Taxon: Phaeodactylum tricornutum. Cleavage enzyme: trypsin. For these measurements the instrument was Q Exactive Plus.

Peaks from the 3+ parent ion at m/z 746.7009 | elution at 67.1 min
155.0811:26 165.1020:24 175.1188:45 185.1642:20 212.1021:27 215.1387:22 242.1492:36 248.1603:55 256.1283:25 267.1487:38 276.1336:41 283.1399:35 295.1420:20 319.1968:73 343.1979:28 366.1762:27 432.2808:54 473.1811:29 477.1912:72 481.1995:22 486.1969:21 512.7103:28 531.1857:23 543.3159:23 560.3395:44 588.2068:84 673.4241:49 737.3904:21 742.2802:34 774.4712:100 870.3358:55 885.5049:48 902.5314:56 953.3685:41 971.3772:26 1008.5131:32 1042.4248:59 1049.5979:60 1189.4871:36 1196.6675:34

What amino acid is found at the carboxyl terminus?
K = lysine.

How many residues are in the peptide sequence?
Residues: 21.

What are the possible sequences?
1) GPTGC(+57.02)DPGQTAFFQTLQIATK - 98%

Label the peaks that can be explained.
155.0811 b2
215.1387 int(TL)
242.1492 int(LQ)
248.1603 y2
256.1283 b3
276.1336 int(FQ)
283.1399 int(PGQ)
295.1420 b4-18
319.1968 y3
343.1979 int(QTL)
432.2808 y4
473.1811 b5
531.1857 int(PTGC(+57.02)D)
543.3159 y5-17
560.3395 y5
588.2068 b6
673.4241 y6
742.2802 b8
774.4712 y7
870.3358 b9
885.5049 y8-17
902.5314 y8
953.3685 b10-18
1042.4248 b11
1049.5979 y9
1189.4871 b12
1196.6675 y10

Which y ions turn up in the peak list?
y2, y3, y4, y5, y6, y7, y8, y9 and y10.

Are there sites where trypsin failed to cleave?
No site was missed.